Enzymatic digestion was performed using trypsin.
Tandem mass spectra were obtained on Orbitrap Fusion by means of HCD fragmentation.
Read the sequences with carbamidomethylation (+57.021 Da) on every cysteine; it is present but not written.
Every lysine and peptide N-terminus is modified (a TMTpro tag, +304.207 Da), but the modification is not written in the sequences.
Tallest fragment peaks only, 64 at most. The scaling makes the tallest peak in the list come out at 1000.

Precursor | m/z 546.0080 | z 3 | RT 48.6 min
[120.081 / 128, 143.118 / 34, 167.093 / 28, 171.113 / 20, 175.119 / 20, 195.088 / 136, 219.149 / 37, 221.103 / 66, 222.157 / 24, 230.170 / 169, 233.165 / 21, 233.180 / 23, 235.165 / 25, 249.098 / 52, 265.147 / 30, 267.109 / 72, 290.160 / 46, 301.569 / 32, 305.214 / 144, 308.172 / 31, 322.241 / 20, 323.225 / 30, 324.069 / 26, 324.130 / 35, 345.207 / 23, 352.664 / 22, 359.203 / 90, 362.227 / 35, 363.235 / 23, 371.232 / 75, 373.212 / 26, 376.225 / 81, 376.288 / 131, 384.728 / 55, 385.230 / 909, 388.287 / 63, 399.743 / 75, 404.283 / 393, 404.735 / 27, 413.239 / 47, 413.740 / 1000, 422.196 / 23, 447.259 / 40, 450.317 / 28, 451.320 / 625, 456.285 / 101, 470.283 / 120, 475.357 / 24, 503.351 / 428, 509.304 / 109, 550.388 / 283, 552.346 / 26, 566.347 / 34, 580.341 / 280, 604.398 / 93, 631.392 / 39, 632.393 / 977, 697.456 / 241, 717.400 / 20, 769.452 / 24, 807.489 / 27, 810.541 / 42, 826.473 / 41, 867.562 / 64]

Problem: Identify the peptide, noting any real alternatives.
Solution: VVEHGLFVK (99%)

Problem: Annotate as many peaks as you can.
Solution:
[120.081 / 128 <immonium F>, 143.118 / 34 <int(GL-28)>, 167.093 / 28 <int(HG-28)>, 171.113 / 20 <int(GL)>, 175.119 / 20 <?>, 195.088 / 136 <int(HG)>, 219.149 / 37 <?>, 221.103 / 66 <?>, 222.157 / 24 <?>, 230.170 / 169 <?>, 233.165 / 21 <?>, 233.180 / 23 <?>, 235.165 / 25 <?>, 249.098 / 52 <int(EH-18)>, 265.147 / 30 <?>, 267.109 / 72 <int(EH)>, 290.160 / 46 <?>, 301.569 / 32 <?>, 305.214 / 144 <tag ion>, 308.172 / 31 <int(HGL)>, 322.241 / 20 <?>, 323.225 / 30 <?>, 324.069 / 26 <?>, 324.130 / 35 <int(EHG)>, 345.207 / 23 <?>, 352.664 / 22 <?>, 359.203 / 90 <?>, 362.227 / 35 <?>, 363.235 / 23 <?>, 371.232 / 75 <?>, 373.212 / 26 <?>, 376.225 / 81 <b4-18(2+)>, 376.288 / 131 <a1>, 384.728 / 55 <?>, 385.230 / 909 <b4(2+)>, 388.287 / 63 <?>, 399.743 / 75 <?>, 404.283 / 393 <b1>, 404.735 / 27 <b5-18(2+)>, 413.239 / 47 <?>, 413.740 / 1000 <b5(2+)>, 422.196 / 23 <?>, 447.259 / 40 <?>, 450.317 / 28 <?>, 451.320 / 625 <y1>, 456.285 / 101 <?>, 470.283 / 120 <b6(2+)>, 475.357 / 24 <a2>, 503.351 / 428 <b2>, 509.304 / 109 <?>, 550.388 / 283 <y2>, 552.346 / 26 <?>, 566.347 / 34 <?>, 580.341 / 280 <?>, 604.398 / 93 <a3>, 631.392 / 39 <?>, 632.393 / 977 <b3>, 697.456 / 241 <y3>, 717.400 / 20 <?>, 769.452 / 24 <b4>, 807.489 / 27 <?>, 810.541 / 42 <y4>, 826.473 / 41 <b5>, 867.562 / 64 <y5>]